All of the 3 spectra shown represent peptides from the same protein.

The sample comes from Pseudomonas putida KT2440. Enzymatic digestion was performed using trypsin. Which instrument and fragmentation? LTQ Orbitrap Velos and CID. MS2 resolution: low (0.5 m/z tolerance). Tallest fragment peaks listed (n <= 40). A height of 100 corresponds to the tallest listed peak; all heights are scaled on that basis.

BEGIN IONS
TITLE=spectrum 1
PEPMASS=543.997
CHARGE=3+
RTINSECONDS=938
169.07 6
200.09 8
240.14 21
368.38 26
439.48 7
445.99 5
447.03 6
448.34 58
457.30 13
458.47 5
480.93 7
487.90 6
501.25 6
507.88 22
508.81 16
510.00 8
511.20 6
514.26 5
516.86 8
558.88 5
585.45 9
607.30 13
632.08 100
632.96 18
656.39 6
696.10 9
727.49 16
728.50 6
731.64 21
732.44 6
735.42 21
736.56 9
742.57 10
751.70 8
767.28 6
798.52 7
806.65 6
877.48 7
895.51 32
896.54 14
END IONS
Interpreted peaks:
457.30: y5
585.45: y6 +K
656.39: y7 +A
727.49: y8 +A
798.52: y9 +A
895.51: y10 +P
448.34: y10(2+)
632.08: y14(2+)
696.10: y15(2+) +K
731.64: y16(2+) +A
767.28: y17(2+) +A
169.07: b2 +PA
240.14: b3 +A
607.30: b7
735.42: b8 +K
742.57: b17(2+)
200.09: y2-H2O
368.38: b8(2+) or b4
458.47: y5 13C
728.50: y8 13C
736.56: b8 13C
896.54: y10 13C
Candidate sequences:
1) PAAKPAAKPAAAKPAAAK [99%]

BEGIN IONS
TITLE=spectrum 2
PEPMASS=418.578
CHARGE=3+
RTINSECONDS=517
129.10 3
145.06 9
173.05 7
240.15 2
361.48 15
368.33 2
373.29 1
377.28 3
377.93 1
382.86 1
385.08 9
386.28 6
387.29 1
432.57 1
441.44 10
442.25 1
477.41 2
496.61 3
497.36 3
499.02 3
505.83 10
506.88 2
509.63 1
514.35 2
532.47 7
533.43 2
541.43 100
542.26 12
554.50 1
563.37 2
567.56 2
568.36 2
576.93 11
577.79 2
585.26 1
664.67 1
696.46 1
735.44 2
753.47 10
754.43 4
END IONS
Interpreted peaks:
753.47: y8
377.28: y8(2+)
441.44: y9(2+) +K
505.83: y10(2+) +E
541.43: y11(2+) +A
361.48: y11(3+)
576.93: y12(2+) +A
385.08: y12(3+)
173.05: b2 +TA
129.10: y1-H2O
532.47: y11-H2O(2+)
145.06: a2 or y3(2+)
754.43: y8 13C
Candidate sequences:
1) TAAEKPAAKPAAK [99%]

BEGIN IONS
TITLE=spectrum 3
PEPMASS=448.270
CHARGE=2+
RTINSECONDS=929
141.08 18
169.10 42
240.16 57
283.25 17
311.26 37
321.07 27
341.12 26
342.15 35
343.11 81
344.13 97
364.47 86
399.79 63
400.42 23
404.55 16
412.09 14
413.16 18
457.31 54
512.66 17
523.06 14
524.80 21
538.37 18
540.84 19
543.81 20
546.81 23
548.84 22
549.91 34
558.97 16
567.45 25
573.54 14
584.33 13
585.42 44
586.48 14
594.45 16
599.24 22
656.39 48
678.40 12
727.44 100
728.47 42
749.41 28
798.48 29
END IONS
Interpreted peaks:
457.31: y5
585.42: y6 +K
656.39: y7 +A
727.44: y8 +A
364.47: y8(2+)
798.48: y9 +A
399.79: y9(2+)
169.10: b2 +PA
240.16: b3 +A
311.26: b4 +A
678.40: b8
749.41: b9 +A
342.15: y4-H2O
141.08: a2
283.25: a4
586.48: y6 13C
728.47: y8 13C
Candidate sequences:
1) PAAAKPAAAK [99%]

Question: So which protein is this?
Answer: Polyhydroxyalkanoate granule-associated protein GA2 (PP_5007, Q88D21).

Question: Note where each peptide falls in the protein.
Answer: TAAEKPAAKPAAK (187-199), PAAKPAAKPAAAKPAAAK (192-209), PAAAKPAAAK (200-209).

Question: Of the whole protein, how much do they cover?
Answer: The peptides cover 23 of the 261 residues, i.e. 9%.